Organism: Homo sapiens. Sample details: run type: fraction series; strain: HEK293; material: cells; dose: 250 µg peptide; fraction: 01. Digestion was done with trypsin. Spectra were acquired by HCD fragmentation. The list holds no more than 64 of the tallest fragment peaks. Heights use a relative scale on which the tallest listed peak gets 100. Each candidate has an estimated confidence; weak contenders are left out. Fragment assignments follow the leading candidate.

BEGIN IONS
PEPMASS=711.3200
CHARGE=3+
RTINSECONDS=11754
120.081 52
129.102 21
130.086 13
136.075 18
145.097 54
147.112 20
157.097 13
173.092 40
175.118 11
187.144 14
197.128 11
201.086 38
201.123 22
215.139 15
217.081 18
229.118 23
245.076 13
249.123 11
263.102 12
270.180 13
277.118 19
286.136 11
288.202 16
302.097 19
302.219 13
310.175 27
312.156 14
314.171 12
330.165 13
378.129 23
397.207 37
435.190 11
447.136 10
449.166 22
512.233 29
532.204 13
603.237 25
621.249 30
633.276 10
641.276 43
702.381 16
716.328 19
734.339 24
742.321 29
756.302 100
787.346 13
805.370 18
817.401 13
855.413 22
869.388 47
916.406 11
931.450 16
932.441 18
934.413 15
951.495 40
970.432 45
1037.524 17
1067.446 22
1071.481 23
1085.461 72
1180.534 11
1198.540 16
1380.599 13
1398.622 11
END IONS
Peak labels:
- y1 +K, 147.11
- y2 +Y, 310.18
- y3 +S, 397.21
- y4 +D, 512.23
- y5 +E, 641.28
- y6 +N[Deamidated], 756.30
- y7 +L, 869.39
- y8 +T, 970.43
- y9 +D, 1085.46
- y10 +L, 1198.54
- y12 +AE, 1398.62
- b2 +TA, 173.09
- b4 +FD, 435.19
- b6 +DA, 621.25
- b7 +I, 734.34
- b8 +A, 805.37
- b9 +E, 934.41
- y1-H2O, 129.10
- y1-NH3, 130.09
- y9-H2O, 1067.45
- y10-H2O, 1180.53
- b5-H2O, 532.20
- b6-H2O, 603.24
- b7-H2O, 716.33
- b9-H2O, 916.41
- a2, 145.10
- int(TL-CO), 187.14
- int(TL-H2O), 197.13
- int(AE), 201.09
- int(LD-CO), 201.12
- int(TL), 215.14
- int(DT), 217.08
- int(LD), 229.12
- int(N[Deamidated]E), 245.08
- int(FD), 263.10
- int(DDA), 302.10
- int(LDT-H2O), 312.16
- int(IAE), 314.17
- int(LDT), 330.17
- int(FDD), 378.13
- int(N[Deamidated]EDS), 447.14
- int(AFDD), 449.17
- F immonium, 120.08
- Y immonium, 136.08
Top hit: TAFDDAIAELDTLN[Deamidated]EDSYK
How sure: 0.99
Modified residues: deamidation on N14 | Formula: C92H138N20O38 | Monoisotopic mass: 2130.9481 Da | Precursor mass error: -4.6 ppm | Bond coverage: 15 of 18 | Source protein: 14-3-3 protein gamma (YWHAG, P61981) | Taxon: Homo sapiens | Order taken from the database: T1-A2, F3-D4, D5-A6